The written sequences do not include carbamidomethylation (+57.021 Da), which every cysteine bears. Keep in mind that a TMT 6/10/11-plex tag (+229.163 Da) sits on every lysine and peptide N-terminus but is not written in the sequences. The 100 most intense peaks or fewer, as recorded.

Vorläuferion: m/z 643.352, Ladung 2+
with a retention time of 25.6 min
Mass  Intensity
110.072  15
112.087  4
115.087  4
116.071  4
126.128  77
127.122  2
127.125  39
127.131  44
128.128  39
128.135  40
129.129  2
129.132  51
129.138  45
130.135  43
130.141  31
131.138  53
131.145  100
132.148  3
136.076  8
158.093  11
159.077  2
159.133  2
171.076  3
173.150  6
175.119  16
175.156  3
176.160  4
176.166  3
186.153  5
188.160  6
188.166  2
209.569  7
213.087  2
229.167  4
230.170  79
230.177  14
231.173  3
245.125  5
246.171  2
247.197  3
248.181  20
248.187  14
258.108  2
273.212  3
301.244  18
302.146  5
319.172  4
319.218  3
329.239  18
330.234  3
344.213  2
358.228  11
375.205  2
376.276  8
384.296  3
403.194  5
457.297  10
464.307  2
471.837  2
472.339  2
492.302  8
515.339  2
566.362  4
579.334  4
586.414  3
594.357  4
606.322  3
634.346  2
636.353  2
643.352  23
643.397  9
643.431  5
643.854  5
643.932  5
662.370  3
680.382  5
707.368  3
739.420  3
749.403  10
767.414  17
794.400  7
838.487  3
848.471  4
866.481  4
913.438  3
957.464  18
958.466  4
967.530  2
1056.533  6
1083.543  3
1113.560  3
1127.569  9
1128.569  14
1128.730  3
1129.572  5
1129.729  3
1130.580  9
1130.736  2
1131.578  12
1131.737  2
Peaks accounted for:
112.087,imm R-NH3
126.128,reporter
127.122,reporter
127.125,reporter
127.131,reporter
128.128,reporter
128.135,reporter
129.129,reporter
129.132,reporter
129.138,reporter
130.135,reporter
130.141,reporter
131.138,reporter
131.145,reporter
132.148,reporter M+1
136.076,imm Y
158.093,y1-NH3
175.119,y1
230.170,tag ion
231.173,tag ion M+1
245.125,y2-NH3
301.244,a1
302.146,y3-NH3
319.172,y3
329.239,b1
403.194,y4-NH3
464.307,a2
492.302,b2
579.334,b3
606.322,y6
634.346,precursor-H2O++
643.352,precursor++
643.854,precursor++ M+1
662.370,b4-H2O
680.382,b4
707.368,y7
739.420,a5
749.403,b5-H2O
767.414,b5
794.400,y8
838.487,a6
848.471,b6-H2O
866.481,b6
957.464,y9
958.466,y9 M+1
967.530,b7
Candidate sequences:
1. VYSTSVTGSR | 0.99
Chemical formula: C52[13C]4H93N14[15N]O19 | Intensity explained: 75% | Backbone bonds with an ion: 8 of 9 | Measured neutral mass: 1284.689 Da

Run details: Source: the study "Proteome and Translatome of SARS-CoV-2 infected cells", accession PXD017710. Source species: Homo sapiens. Sample conditions: run type: fraction series; material: cells; fraction: 6. Cleavage enzyme: trypsin. The spectra come from Q Exactive HF, and fragmentation was by HCD.